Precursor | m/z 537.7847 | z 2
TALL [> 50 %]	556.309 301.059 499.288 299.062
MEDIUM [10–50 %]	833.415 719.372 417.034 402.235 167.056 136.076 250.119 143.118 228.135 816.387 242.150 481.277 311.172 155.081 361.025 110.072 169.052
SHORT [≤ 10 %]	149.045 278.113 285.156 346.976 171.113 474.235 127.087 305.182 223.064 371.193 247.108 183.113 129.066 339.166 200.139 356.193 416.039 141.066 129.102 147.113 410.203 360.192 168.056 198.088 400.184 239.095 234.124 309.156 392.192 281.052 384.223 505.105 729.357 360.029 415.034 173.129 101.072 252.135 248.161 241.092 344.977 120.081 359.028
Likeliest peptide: AGINYGPPGTK
Estimated probability: 99%
Modified residues: none
Calculated mass: 1073.5506 Da
Precursor error: +4.0 ppm
Matched intensity: 58%
Bond coverage: 9 of 10
Order not shown by the fragments: A1-G2
Peak annotations:
a2	101.072
internal-GP-CO	127.087
b2	129.066
y1-H2O	129.102
imm(Y)	136.076
internal-GI-CO	143.118
y1	147.113
internal-GP	155.081
internal-GI	171.113
internal-IN-CO	200.139
internal-IN	228.135
b3	242.150
y2	248.161
internal-NY-CO	250.119
internal-GPP	252.135
internal-NY	278.113
internal-GIN	285.156
y3	305.182
internal-GPPG	309.156
b4-NH3	339.166
b4	356.193
y7 2+	360.192
y4-H2O	384.223
y4	402.235
y5-H2O	481.277
y5	499.288
y6	556.309
y7	719.372
y8-NH3	816.387
y8	833.415

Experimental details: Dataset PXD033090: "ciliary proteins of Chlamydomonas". The material is from Chlamydomonas reinhardtii. Recorded for this sample: strain: 21gr (CC-1690, mt+); genotype: wild type; material: cilia. The peptides come from proteins digested with trypsin. Instrument: Q Exactive HF, HCD.